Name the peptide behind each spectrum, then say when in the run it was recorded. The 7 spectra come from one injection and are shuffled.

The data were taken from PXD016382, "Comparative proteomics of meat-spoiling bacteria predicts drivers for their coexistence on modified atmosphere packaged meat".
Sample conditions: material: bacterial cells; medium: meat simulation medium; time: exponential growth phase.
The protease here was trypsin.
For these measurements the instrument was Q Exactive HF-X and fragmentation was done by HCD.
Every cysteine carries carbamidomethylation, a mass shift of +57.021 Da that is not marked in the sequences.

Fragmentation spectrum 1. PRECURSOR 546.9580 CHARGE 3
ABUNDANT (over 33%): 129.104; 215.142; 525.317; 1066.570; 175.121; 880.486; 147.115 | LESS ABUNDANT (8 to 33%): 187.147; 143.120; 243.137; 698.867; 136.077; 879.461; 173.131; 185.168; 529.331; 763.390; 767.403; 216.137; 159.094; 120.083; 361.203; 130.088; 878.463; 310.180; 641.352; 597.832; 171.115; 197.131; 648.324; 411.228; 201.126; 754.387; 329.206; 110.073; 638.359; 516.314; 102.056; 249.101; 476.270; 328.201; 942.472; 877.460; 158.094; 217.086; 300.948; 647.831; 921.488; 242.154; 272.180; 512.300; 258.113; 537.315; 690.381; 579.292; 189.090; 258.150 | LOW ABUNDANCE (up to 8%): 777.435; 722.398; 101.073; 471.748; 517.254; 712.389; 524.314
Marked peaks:
129.10  y1-H2O
215.14  a2
1066.57  y8
880.49  y7
147.12  y1
243.14  b2
698.87  y11++
136.08  imm Y
763.39  y12++
767.40  y6
159.09  imm W
130.09  y1-NH3
310.18  y2
641.35  y10++
597.83  y9++
411.23  y3
754.39  y12-H2O++
638.36  y5
102.06  imm E
524.31  y4
What it could be: {"LEDSKWLENLTYK": 0.99}
Eluted at 50.5 min

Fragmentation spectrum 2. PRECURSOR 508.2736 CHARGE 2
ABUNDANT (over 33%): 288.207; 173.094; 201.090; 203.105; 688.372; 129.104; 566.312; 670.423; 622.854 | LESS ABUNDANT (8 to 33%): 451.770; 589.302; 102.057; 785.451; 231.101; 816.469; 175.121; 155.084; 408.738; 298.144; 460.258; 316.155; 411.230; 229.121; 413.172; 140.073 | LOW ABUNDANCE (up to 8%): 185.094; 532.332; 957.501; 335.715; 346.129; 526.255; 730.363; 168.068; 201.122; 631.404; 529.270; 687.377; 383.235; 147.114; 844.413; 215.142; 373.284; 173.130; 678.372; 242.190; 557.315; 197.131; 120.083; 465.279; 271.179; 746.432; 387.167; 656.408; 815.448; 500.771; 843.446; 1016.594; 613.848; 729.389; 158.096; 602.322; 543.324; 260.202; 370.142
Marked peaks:
203.11  a2
129.10  y1-H2O
670.42  y6
102.06  imm E
785.45  y7
231.10  b2
335.72  y6++
346.13  b3
147.11  y1
373.28  y3
242.19  y2-H2O
260.20  y2
What it could be: {"TEDPAEILK": 0.90}
Eluted at 43.0 min

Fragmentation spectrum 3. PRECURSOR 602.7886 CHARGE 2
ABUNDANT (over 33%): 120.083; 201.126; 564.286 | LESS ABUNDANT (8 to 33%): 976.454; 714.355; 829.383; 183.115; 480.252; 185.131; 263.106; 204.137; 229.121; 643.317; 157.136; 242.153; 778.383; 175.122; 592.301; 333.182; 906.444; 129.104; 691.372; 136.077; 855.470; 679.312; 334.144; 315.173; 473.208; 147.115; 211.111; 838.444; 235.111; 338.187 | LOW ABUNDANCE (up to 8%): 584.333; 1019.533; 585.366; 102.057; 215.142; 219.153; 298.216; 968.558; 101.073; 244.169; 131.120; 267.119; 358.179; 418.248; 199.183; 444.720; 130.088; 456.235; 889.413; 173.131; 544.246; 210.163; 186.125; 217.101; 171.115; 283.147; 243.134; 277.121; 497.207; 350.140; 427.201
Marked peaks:
120.08  imm F
201.13  a2
976.45  y8
714.36  y6
829.38  y7
480.25  y4
263.11  int. FD
204.14  y2
229.12  b2
643.32  y5
333.18  y3
129.10  y1-H2O
136.08  imm Y
334.14  int. FDA
315.17  y3-H2O
473.21  b4-H2O
147.12  y1
211.11  b2-H2O
235.11  int. AY
102.06  a1
358.18  b3-H2O
130.09  y1-NH3
544.25  b5-H2O
186.13  y2-H2O
277.12  int. FE
497.21  int. FDAY
350.14  int. DAY
What it could be: {"EVFDAYFEGK": 0.99}
Eluted at 49.5 min

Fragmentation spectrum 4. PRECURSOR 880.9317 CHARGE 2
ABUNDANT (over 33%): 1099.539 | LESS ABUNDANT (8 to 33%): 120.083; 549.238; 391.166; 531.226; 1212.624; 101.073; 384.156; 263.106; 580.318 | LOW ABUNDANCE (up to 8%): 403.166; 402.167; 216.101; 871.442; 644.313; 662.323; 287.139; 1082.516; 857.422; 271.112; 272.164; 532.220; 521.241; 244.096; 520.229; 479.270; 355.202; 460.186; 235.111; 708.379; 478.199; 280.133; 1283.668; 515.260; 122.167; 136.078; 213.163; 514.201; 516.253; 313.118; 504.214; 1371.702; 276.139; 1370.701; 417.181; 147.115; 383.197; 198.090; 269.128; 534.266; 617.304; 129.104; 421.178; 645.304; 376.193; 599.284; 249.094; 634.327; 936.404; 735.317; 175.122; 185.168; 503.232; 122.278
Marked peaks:
1099.54  y9
120.08  imm F
549.24  b5
391.17  b3
531.23  b5-H2O
1212.62  y10
101.07  imm Q
263.11  b2
580.32  y5
402.17  int. DQSA
216.10  int. QS
871.44  y7
644.31  b6-H2O
662.32  b6
287.14  int. QSA
1082.52  y9-NH3
272.16  int. SAI
521.24  a5
244.10  int. DQ
520.23  int. PMYQ
479.27  y4
460.19  b4-H2O
235.11  a2
708.38  y6
478.20  b4
1283.67  y11
136.08  imm Y
1371.70  y12 13C
1370.70  y12
147.12  y1
198.09  int. QS-H2O
269.13  int. QSA-H2O
129.10  y1-H2O
634.33  a6
What it could be: {"FDQSAIPMYQTNFAK": 0.99}
Eluted at 50.3 min

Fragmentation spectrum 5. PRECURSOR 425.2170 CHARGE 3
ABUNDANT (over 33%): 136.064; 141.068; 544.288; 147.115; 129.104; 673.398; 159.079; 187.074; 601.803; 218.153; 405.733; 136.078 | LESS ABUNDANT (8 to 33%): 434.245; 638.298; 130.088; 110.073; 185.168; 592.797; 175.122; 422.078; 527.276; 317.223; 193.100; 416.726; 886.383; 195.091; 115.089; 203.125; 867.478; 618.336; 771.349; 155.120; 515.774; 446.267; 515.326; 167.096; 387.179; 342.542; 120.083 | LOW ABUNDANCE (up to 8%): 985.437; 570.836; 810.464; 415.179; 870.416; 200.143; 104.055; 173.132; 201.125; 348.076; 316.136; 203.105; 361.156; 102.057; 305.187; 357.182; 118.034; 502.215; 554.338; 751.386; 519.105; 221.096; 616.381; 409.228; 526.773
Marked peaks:
544.29  y11++
147.12  y1
129.10  y1-H2O
673.40  y7
159.08  a2
187.07  b2
601.80  y12++
218.15  y2
405.73  y8++
136.08  imm Y
434.25  y9++
130.09  y1-NH3
110.07  imm H
592.80  y12-H2O++
317.22  y3
193.10  int. GY-CO
195.09  int. GH
867.48  y9
515.77  y10++
446.27  y4
167.10  int. GH-CO
810.46  y8
415.18  int. GYGH
200.14  y2-H2O
201.13  y2-NH3
102.06  imm E
357.18  int. GAVE
221.10  int. GY
616.38  y6
What it could be: {"ADGYGHGAVEVAK": 0.99}
Eluted at 27.9 min

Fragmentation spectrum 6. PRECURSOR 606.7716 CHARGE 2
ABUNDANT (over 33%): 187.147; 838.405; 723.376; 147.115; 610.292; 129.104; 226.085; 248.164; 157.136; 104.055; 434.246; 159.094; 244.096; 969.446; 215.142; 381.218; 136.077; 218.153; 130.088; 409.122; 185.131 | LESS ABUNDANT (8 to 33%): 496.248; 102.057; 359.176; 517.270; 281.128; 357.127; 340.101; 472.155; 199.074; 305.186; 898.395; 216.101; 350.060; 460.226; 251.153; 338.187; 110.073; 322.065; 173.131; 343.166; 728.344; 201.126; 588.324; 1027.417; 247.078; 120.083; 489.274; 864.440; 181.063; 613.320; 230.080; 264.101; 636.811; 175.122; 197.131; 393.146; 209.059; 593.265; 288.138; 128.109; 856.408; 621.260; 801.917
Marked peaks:
838.41  y7
723.38  y6
147.12  y1
610.29  y5
129.10  y1-H2O
226.09  b2-H2O
104.06  imm M
244.10  b2
969.45  y8
381.22  y3
136.08  imm Y
218.15  y2
130.09  y1-NH3
496.25  y4
102.06  a1
357.13  b3-H2O
472.16  b4-H2O
216.10  a2
343.17  int. DLN
201.13  y2-NH3
247.08  int. MD
230.08  int. ND
393.15  int. NDY
593.27  y5-NH3
What it could be: {"ENMDLNDYAK": 0.99}
Eluted at 38.5 min

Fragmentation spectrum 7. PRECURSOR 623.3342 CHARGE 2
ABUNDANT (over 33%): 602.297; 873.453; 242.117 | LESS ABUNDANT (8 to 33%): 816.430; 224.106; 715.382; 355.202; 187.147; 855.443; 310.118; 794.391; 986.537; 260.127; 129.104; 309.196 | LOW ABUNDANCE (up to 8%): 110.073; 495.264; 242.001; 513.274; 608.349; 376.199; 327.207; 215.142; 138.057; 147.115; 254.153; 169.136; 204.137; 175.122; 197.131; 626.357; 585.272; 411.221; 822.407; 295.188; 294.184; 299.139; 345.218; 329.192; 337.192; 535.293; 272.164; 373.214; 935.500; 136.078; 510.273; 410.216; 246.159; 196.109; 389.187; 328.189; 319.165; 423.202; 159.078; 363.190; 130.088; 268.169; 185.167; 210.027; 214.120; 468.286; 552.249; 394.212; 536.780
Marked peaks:
602.30  y5
873.45  y8
242.12  b3-H2O
816.43  y7
715.38  y6
355.20  b4-H2O
187.15  int. TI-CO
855.44  y8-H2O
986.54  y9
260.13  b3
513.27  b6-H2O
376.20  y3
215.14  int. TI
254.15  int. TIG-H2O
175.12  y1
197.13  int. TI-H2O
626.36  b7-H2O
585.27  y5-NH3
345.22  a4
535.29  y10-H2O++
272.16  int. TIG
373.21  b4
159.08  b2
What it could be: {"GTTIGTIPESNR": 0.99}
Eluted at 35.5 min